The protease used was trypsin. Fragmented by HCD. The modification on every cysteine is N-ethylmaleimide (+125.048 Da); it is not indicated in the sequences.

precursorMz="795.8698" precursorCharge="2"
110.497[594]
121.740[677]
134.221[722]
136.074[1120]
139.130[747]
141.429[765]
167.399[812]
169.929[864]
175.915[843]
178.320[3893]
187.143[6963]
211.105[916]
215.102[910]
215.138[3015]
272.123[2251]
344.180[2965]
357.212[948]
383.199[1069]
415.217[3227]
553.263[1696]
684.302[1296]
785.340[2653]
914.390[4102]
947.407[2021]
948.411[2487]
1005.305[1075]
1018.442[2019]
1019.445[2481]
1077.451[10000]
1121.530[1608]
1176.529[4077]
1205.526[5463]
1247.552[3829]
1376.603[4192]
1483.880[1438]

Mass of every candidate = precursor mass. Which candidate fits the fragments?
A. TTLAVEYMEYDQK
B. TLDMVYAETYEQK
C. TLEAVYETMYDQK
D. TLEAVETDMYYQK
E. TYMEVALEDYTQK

C.

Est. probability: 0.99
Explained peaks:
y8: 1077.451
a2: 187.143
y11: 1376.603
y7: 914.390
y9: 1176.529
y10: 1247.552
b4: 415.217
b2: 215.138
b3: 344.180
y6: 785.340
y4: 553.263
y5: 684.302
imm(Y): 136.074